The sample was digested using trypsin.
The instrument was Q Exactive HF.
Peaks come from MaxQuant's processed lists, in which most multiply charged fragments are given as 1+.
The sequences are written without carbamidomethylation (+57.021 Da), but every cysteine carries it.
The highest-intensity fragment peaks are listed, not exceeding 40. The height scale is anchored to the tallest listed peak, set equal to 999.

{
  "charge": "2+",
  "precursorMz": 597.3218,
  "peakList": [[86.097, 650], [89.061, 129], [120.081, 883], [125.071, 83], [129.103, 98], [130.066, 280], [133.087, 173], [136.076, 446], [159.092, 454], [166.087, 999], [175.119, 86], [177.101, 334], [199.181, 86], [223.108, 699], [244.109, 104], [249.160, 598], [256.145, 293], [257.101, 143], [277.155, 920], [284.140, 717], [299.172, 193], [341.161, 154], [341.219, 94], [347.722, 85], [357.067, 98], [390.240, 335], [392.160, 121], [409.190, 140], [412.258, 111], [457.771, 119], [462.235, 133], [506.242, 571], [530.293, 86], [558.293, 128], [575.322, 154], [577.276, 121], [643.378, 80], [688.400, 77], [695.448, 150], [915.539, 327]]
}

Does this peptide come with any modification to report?
None to report.

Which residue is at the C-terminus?
Phenylalanine [F].

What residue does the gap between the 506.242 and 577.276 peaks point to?
It works out to 71.034, which fits alanine (A) (residue mass 71.037).

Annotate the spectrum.
166.087	y1 +F
223.108	y2 +G
409.190	y3 +W
506.242	y4 +P
577.276	y5 +A
277.155	b2 +LY
390.240	b3 +L
688.400	b6 +INA
249.160	a2
244.109	internal-WG
256.145	internal-PW-CO
284.140	internal-PW
299.172	internal-INA
341.161	internal-PWG
341.219	internal-LIN
412.258	internal-LINA
86.097	imm(L/I)
120.081	imm(F)
136.076	imm(Y)
159.092	imm(W)

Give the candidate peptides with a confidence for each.
LYLINAPWGF
Match probability: 99%

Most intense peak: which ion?
The m/z 166.087 peak is y1, meaning the last residue (F), charge 1+.

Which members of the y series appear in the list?
y1, y2, y3, y4 and y5.

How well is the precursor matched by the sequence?
Computed m/z 597.3213, giving +0.8 ppm error.

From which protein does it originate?
CRAL-TRIO domain-containing protein (SMACR_03703, A0A8S9A4I2), residues 210 to 219.